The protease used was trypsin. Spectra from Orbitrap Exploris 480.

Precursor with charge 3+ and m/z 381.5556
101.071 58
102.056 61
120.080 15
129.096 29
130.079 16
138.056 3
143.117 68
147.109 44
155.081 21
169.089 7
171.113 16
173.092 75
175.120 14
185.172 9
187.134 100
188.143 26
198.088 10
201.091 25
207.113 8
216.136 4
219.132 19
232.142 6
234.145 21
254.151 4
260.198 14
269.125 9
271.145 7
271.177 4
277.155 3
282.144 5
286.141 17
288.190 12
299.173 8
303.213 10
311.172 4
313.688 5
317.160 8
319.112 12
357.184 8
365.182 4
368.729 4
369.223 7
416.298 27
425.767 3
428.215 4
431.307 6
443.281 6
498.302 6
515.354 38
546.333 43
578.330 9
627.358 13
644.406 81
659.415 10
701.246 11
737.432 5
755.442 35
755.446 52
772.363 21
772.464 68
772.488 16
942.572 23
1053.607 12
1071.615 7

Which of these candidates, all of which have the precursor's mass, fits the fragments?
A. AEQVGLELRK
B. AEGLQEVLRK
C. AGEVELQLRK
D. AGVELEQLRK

B, i.e. AEGLQEVLRK. b and y ions that find a matching peak: 5 for A, 7 for B, 5 for C and 4 for D.

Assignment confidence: 0.99
Peak assignments: 101.071 -> Q immonium | 102.056 -> E immonium | 173.092 -> a2 | 299.173 -> internal GLQ | 303.213 -> y2 | 416.298 -> y3 | 428.215 -> internal EGLQ | 443.281 -> y7(2+) | 498.302 -> internal EVLR | 644.406 -> y5 | 755.442 -> y6-17 | 772.464 -> y6 | 942.572 -> y8 | 1053.607 -> y9-18 | 1071.615 -> y9